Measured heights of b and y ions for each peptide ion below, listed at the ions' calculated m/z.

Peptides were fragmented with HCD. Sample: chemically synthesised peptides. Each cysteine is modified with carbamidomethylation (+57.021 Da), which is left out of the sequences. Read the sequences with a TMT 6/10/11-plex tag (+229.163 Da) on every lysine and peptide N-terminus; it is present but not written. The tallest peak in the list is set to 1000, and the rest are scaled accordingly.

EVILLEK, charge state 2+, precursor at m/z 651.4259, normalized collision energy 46
> 359.213   1000 <b1>
> 376.276   290 <y1>
> 458.281   690 <b2>
> 505.318   140 <y2>
> 571.365   390 <b3>
> 618.402   100 <y3>
> 684.449   170 <b4>
> 731.486   70 <y4>
> 797.533   30 <b5>
> 844.570   20 <y5>
> 943.639   10 <y6>

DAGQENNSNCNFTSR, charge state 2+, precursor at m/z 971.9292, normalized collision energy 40
> 175.119   380 <y1>
> 262.151   140 <y2>
> 345.197   1000 <b1>
> 363.199   110 <y3>
> 416.234   320 <b2>
> 473.256   310 <b3>
> 510.267   120 <y4>
> 601.314   420 <b4>
> 624.310   110 <y5>
> 730.357   320 <b5>
> 784.341   70 <y6>
> 844.400   160 <b6>
> 898.384   70 <y7>
> 958.443   130 <b7>
> 985.416   110 <y8>
> 1045.475   80 <b8>
> 1099.458   70 <y9>
> 1159.518   80 <b9>
> 1213.501   150 <y10>
> 1342.544   80 <y11>
> 1433.591   30 <b11>
> 1527.624   80 <y13>
> 1598.661   210 <y14>

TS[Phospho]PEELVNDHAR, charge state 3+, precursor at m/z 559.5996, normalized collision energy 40
> 175.119   470 <y1>
> 192.111   80 <y3++>
> 246.156   190 <y2>
> 249.625   50 <y4++>
> 306.646   70 <y5++>
> 331.218   140 <b1>
> 356.180   70 <y6++>
> 383.215   1000 <y3>
> 412.722   40 <y7++>
> 498.216   390 <b2>
> 595.269   170 <b3>
> 612.285   750 <y5>
> 711.353   530 <y6>
> 724.312   270 <b4>
> 824.437   200 <y7>
> 853.354   400 <b5>
> 953.480   90 <y8>
> 966.438   60 <b6>

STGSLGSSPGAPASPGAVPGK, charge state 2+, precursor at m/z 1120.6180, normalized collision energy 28
> 317.202   20 <b1>
> 376.276   50 <y1>
> 418.250   20 <b2>
> 433.297   10 <y2>
> 475.271   20 <b3>
> 530.350   1000 <y3>
> 562.303   50 <b4>
> 629.418   90 <y4>
> 667.885   10 <y13++>
> 675.387   90 <b5>
> 700.456   20 <y5>
> 732.409   40 <b6>
> 757.477   10 <y6>
> 819.441   90 <b7>
> 854.530   230 <y7>
> 906.473   260 <b8>
> 941.562   60 <y8>
> 1012.599   10 <y9>
> 1060.547   30 <b10>
> 1109.652   230 <y10>
> 1131.584   290 <b11>
> 1180.689   10 <y11>
> 1237.710   10 <y12>
> 1299.674   40 <b13>
> 1334.763   120 <y13>
> 1386.706   100 <b14>
> 1421.795   20 <y14>
> 1565.849   20 <y16>
> 1611.818   30 <b17>
> 1710.886   70 <b18>

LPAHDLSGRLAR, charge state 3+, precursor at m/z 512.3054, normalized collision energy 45
> 175.119   700 <y1>
> 246.156   90 <y2>
> 286.685   40 <y5++>
> 324.705   130 <b4++>
> 330.201   40 <y6++>
> 343.254   750 <b1>
> 359.240   120 <y3>
> 382.219   320 <b5++>
> 386.743   400 <y7++>
> 438.761   20 <b6++>
> 440.307   250 <b2>
> 444.257   60 <y8++>
> 511.344   1000 <b3>
> 512.786   100 <y9++>
> 548.305   70 <y10++>
> 588.838   50 <b9++>
> 596.831   190 <y11++>
> 648.403   20 <b4>
> 659.395   70 <y6>
> 763.430   60 <b5>
> 772.479   80 <y7>
> 887.506   50 <y8>
> 1095.602   20 <y10>
> 1176.669   20 <b9>

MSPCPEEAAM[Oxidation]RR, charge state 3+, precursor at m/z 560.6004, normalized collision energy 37
> 166.114   60 <y2++>
> 175.119   380 <y1>
> 275.150   10 <y4++>
> 310.668   110 <y5++>
> 331.220   30 <y2>
> 361.211   170 <b1>
> 375.190   140 <y6++>
> 448.243   1000 <b2>
> 488.237   50 <y8++>
> 545.295   30 <b3>
> 616.779   40 <y10++>
> 660.295   60 <y11++>
> 705.326   890 <b4>
> 749.372   20 <y6>
> 753.341   60 <b11++>
> 878.415   20 <y7>
> 931.422   190 <b6>
> 975.468   30 <y8>
> 1060.464   90 <b7>
> 1131.501   20 <b8>

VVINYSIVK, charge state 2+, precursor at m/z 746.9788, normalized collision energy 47
> 329.239   1000 <b1>
> 376.276   280 <y1>
> 428.307   500 <b2>
> 475.344   130 <y2>
> 541.391   130 <b3>
> 588.428   30 <y3>
> 655.434   120 <b4>
> 675.460   40 <y4>
> 818.497   40 <b5>
> 838.524   10 <y5>
> 905.529   30 <b6>
> 952.567   10 <y6>

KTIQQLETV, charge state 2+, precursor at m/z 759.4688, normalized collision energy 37
> 118.086   40 <y1>
> 219.134   130 <y2>
> 465.313   420 <b4++>
> 529.342   1000 <b5++>
> 585.884   360 <b6++>
> 587.428   60 <b1>
> 650.405   360 <b7++>
> 688.476   50 <b2>
> 700.929   60 <b8++>
> 801.560   40 <b3>
> 929.618   60 <b4>
> 1057.677   50 <b5>
> 1170.761   10 <b6>

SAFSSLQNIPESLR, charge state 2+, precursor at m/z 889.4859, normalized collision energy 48
> 175.119   1000 <y1>
> 288.203   210 <y2>
> 317.202   980 <b1>
> 375.235   480 <y3>
> 388.239   850 <b2>
> 535.308   540 <b3>
> 601.330   440 <y5>
> 622.340   470 <b4>
> 709.372   790 <b5>
> 714.414   130 <y6>
> 822.456   270 <b6>
> 828.457   90 <y7>
> 950.514   180 <b7>
> 956.516   90 <y8>
> 1064.557   90 <b8>